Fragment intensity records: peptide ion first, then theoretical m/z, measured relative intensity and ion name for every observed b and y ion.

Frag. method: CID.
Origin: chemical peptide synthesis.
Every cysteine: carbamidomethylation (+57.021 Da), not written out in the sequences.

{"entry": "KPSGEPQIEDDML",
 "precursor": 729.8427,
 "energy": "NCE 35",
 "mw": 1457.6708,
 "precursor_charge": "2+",
 "mz_values": [226.155, 263.142, 370.208, 483.748, 493.196, 499.251, 541.262, 596.304, 598.775, 622.239, 664.295, 724.362, 837.446, 960.434, 966.489, 1081.516, 1196.543, 1233.530, 1327.583, 1330.583],
 "intensity_values": [2, 3, 2, 4, 2, 28, 2, 3, 60, 10, 100, 2, 26, 20, 16, 6, 13, 2, 2, 2],
 "annotation": ["b2", "y2", "b4", "b9 2+", "y4", "b5", "b10 2+", "b6", "b11 2+", "y5", "b12 2+", "b7", "b8", "y8", "b9", "b10", "b11", "y11", "b12", "y12"]}

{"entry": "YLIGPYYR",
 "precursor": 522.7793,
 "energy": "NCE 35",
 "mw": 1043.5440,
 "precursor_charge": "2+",
 "mz_values": [277.155, 299.653, 384.706, 390.239, 441.248, 447.260, 598.298, 655.320, 768.404, 881.488],
 "intensity_values": [56, 2, 14, 19, 1, 8, 20, 74, 100, 2],
 "annotation": ["b2", "y4 2+", "y6 2+", "b3", "y7 2+", "b4", "y4", "y5", "y6", "y7"]}

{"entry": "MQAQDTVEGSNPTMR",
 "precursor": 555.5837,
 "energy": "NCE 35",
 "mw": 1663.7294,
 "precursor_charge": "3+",
 "mz_values": [175.119, 260.106, 381.682, 446.203, 459.202, 495.737, 504.260, 546.261, 574.229, 618.303, 667.804, 675.277, 703.322, 705.335, 762.356, 767.352, 774.345, 891.399, 903.388, 960.409, 1161.484],
 "intensity_values": [6, 11, 11, 39, 11, 6, 89, 100, 17, 28, 11, 28, 22, 11, 22, 11, 56, 22, 22, 6, 11],
 "annotation": ["y1", "b2", "y7 2+", "y8 2+", "b4", "y9 2+", "y4", "y10 2+", "b5", "y5", "y12 2+", "b6", "y13 2+", "y6", "y7", "y14 2+", "b7", "y8", "b8", "b9", "b11"]}